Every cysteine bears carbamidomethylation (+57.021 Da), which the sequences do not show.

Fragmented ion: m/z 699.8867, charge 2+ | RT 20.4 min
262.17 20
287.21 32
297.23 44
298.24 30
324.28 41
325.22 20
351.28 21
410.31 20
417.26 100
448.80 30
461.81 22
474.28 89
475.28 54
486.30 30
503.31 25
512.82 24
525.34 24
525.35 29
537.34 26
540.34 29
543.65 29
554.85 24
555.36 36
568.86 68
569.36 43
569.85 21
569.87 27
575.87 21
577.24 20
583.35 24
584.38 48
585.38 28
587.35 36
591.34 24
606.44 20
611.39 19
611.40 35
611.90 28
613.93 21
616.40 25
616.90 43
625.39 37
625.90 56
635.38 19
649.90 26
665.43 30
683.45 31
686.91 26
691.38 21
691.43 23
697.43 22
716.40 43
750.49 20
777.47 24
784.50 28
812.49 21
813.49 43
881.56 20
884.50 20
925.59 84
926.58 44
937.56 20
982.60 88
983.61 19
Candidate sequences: {"TGKPLSVELGPGLM": 0.99}
Modified residues: none; Formula: C62H107N15O19S; Calculated mass: 1397.7588 Da; Mass error: +0.0 ppm; Intensity explained: 41%; Bond coverage: 8 of 13; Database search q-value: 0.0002; Source protein: V-type proton ATPase catalytic subunit A (VMA1, P17255); Precursor neutral mass: 1397.759 Da
Peak assignments:
417.26 → y4
474.28 → y5
587.35 → y6
716.40 → y7
287.21 → b3
584.38 → b6
683.45 → b7
812.49 → b8
925.59 → b9
982.60 → b10
568.86 → b12++
625.39 → b13++
569.36 → y6-H2O
884.50 → y9-H2O
665.43 → b7-H2O
784.50 → a8
926.58 → b9 M+1
983.61 → b10 M+1

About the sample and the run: Source species: Saccharomyces cerevisiae. The sample: strain: BY4741; material: isolated vacuoles; genotype: wild type; time: stationary phase. Digestion was done with trypsin. MS2 resolution: low (0.5 m/z tolerance).